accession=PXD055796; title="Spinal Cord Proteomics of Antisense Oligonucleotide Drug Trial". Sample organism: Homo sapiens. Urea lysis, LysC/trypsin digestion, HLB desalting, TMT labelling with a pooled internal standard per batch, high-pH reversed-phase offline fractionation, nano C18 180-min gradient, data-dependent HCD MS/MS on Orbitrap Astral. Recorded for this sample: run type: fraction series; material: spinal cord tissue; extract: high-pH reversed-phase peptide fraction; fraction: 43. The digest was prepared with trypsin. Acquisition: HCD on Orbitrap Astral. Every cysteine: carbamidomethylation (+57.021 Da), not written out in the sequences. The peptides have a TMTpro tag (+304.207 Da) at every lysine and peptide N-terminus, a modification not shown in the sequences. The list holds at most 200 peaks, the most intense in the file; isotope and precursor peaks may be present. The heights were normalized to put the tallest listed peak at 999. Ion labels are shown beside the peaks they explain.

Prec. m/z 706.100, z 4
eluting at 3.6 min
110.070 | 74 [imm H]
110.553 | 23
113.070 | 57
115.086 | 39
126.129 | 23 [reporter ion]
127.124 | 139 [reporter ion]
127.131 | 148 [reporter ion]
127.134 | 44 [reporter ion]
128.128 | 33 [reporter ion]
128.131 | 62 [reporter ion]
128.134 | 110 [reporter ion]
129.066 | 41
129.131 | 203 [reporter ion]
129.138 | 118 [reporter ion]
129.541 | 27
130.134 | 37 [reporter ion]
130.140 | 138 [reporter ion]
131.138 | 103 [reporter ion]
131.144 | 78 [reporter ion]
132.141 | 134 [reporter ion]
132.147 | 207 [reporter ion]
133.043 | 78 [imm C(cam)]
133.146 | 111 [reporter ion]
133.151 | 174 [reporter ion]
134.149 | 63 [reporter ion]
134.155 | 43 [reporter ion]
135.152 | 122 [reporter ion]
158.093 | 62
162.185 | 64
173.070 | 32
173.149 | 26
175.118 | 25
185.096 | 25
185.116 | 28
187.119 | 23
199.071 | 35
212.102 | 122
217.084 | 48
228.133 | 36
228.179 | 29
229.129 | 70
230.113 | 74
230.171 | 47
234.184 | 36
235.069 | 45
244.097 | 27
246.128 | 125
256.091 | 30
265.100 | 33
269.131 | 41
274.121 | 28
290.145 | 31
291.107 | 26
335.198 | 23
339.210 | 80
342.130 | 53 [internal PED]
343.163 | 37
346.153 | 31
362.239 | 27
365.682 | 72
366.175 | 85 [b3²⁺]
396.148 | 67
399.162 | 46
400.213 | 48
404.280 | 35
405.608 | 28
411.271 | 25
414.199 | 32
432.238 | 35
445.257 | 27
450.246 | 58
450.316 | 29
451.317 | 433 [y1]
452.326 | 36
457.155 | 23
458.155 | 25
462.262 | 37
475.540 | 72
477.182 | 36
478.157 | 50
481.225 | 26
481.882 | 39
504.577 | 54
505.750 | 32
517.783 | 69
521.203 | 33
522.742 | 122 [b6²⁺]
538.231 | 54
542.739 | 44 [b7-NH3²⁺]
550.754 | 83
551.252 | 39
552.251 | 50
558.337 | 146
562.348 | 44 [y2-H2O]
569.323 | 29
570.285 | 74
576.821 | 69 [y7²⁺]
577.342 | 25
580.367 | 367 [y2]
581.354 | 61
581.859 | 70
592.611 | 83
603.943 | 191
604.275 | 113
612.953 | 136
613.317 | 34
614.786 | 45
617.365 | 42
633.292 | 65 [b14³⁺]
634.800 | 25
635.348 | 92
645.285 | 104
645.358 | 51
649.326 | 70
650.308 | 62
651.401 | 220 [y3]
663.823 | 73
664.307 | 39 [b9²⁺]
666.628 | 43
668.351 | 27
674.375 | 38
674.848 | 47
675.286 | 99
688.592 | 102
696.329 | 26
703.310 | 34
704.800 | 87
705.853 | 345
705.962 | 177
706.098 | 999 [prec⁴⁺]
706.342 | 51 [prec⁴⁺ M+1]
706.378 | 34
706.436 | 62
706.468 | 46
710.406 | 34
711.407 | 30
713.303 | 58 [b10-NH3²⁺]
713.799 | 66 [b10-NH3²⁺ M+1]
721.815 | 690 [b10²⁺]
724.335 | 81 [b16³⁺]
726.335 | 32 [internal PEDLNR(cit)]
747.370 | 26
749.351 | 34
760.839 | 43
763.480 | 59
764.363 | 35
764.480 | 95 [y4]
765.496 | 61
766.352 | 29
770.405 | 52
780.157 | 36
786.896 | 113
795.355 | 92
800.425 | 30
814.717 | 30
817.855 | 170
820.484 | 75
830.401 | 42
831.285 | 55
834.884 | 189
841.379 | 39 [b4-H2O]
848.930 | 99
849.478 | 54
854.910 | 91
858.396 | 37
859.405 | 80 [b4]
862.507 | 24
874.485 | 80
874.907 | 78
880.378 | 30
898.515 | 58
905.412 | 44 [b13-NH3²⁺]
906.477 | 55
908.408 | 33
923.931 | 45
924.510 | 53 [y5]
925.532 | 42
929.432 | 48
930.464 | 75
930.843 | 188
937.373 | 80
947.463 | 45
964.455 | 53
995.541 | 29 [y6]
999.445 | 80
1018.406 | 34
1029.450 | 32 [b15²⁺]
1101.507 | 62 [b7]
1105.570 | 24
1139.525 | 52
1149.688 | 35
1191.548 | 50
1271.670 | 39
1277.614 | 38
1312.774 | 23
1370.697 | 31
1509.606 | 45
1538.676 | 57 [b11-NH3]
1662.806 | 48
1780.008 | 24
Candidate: HECQANGPEDLNR(cit)ACIAEK
Confidence: fairly high
Runners-up: HECQANGPEDLN(deam)RACIAEK [very low]
Modified residues: citrullination on R13
Formula: C104[13C]14H191N31[15N]4O40S2
Explained intensity: 42%
Cleavages seen: 13 of 18
Organism: Homo sapiens
Order not fixed by the main ion series: H1-C3, A5-N6, P8-E9, L11-N12